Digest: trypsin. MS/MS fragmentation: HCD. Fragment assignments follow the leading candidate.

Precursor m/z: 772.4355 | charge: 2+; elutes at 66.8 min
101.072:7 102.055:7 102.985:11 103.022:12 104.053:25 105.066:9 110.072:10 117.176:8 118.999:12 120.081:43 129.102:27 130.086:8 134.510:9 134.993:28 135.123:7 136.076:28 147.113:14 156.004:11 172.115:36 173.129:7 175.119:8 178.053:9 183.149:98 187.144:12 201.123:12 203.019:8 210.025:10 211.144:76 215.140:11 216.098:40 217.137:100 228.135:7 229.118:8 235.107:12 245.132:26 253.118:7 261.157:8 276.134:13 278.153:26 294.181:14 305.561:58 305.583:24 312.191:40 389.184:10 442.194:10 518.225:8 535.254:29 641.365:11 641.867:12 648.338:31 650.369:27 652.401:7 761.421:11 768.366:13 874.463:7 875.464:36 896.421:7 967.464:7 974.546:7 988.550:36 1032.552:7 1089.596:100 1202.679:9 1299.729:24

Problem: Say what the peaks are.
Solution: Q immonium = 101.072, E immonium = 102.055, M immonium = 104.053, y1-H2O = 129.102, y1-NH3 = 130.086, y1 = 147.113, internal LP-CO = 183.149, internal LT-CO = 187.144, internal LP = 211.144, internal LT = 215.140, a2 = 217.137, internal LN = 228.135, b2 = 245.132, y2 = 278.153, internal PLT-H2O = 294.181, internal PLT = 312.191, y3-H2O = 389.184, y4-NH3 = 518.225, y4 = 535.254, y11-H2O^2 = 641.365, y11-H2O^2+i = 641.867, y5 = 648.338, y11^2 = 650.369, internal PLTLNL = 652.401, y6 = 761.421, y7 = 875.464, y8 = 988.550, y9 = 1089.596, y10 = 1202.679, y11 = 1299.729

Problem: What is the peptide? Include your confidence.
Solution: MLPLTLNLLQEMK 0.99